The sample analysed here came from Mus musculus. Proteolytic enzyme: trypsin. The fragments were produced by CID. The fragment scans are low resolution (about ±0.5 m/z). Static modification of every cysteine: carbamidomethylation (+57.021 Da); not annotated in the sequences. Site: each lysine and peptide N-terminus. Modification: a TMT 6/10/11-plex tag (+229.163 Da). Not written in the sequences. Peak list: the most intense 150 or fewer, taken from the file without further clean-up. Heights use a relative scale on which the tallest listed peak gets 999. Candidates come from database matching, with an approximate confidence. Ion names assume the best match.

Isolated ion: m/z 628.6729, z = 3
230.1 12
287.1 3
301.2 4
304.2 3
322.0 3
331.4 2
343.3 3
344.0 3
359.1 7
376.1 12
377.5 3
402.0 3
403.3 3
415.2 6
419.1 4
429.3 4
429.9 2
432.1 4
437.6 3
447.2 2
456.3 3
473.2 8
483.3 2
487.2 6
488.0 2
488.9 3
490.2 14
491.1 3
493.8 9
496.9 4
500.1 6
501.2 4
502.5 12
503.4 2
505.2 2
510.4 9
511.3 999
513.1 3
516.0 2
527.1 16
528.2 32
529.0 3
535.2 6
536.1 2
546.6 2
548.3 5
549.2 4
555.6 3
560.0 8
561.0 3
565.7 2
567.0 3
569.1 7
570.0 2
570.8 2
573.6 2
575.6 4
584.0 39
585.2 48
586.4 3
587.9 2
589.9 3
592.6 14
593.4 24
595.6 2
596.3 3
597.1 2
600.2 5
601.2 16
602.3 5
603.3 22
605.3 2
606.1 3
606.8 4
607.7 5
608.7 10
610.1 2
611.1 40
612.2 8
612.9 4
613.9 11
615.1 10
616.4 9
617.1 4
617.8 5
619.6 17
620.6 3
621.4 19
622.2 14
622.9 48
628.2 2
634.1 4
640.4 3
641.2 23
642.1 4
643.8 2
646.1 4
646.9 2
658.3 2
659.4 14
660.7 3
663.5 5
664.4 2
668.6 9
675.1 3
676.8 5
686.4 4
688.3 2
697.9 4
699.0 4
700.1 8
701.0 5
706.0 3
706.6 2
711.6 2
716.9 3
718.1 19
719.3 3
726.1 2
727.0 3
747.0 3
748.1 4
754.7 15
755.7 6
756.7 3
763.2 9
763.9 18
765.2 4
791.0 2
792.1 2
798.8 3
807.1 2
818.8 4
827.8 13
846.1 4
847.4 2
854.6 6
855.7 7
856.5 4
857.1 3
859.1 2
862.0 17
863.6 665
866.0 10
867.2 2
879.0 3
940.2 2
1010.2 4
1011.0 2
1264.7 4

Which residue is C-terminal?
K, that is, lysine.

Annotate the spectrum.
603.3	y3
511.3	y6++
584.0	b7++
641.2	b8++
585.2	y3-H2O
586.4	y3-H2O iso1

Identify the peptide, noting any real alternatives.
* EQFNDFRDLNK, very strong

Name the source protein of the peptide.
Reticulocalbin-1 (Rcn1, Q05186), residues 244 to 254.

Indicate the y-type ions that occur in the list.
y3 and y6.